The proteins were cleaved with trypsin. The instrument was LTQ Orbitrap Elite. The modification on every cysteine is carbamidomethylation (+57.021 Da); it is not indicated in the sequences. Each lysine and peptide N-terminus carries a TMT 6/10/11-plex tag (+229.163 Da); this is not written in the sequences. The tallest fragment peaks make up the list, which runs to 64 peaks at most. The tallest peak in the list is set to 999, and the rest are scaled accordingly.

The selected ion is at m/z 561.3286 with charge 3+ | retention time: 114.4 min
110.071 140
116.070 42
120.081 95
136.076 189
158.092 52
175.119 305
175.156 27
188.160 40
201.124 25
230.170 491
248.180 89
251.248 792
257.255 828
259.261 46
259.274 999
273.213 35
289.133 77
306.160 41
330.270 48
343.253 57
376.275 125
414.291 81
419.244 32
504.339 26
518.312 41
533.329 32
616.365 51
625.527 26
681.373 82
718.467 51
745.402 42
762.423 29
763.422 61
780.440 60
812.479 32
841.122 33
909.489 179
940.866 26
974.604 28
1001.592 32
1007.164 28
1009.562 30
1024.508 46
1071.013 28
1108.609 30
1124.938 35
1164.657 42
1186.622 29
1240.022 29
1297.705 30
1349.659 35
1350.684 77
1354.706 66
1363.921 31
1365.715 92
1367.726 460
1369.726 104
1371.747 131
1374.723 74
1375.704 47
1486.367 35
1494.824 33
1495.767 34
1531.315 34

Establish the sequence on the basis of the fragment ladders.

The uncharged mass of the precursor at m/z 561.3286 (3+) is 1680.964 Da.

Take water plus a proton (19.018) as the start and read the y series from the C-terminus:
y1 175.119: +156.101 = R
y2 306.160: +131.041 = M
y3 419.244: +113.084 = L/I
y4 518.312: +99.068 = V
y5 681.373: +163.061 = Y
y6 780.440: +99.067 = V
y7 909.489: +129.049 = E
y8 1024.508: +115.019 = D
Beyond the last y ion, up to the whole peptide (MH+): 657.46 = possibly A + K(+229.16), after taking off the terminal +229.16 (order not shown)

We read the b series from the N-terminus, starting from a proton (1.007):
b? 1001.592: +1000.585 = an unread stretch
b? 1164.657: +163.065 = Y

Reading, N- to C-terminus: [gap 657.46]DEVYVLMR (unresolved stretches are given as masses). I and L are not distinguished.

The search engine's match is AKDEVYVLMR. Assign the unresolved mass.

657.46 = (tmt)-AK(tmt) (calculated 657.458)
Its calculated mass is 1680.964 Da, and the precursor gives 1680.964.

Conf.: firm, 99%
Peak assignments:
y1: 175.119
y2: 306.160
y3: 419.244
y4: 518.312
y5: 681.373
y6: 780.440
y7: 909.489
y8: 1024.508
b5: 1001.592
b6: 1164.657
y1-NH3: 158.092
y2-NH3: 289.133
y6-NH3: 763.422
a1: 273.213
imm Y: 136.076
intact tag: 230.170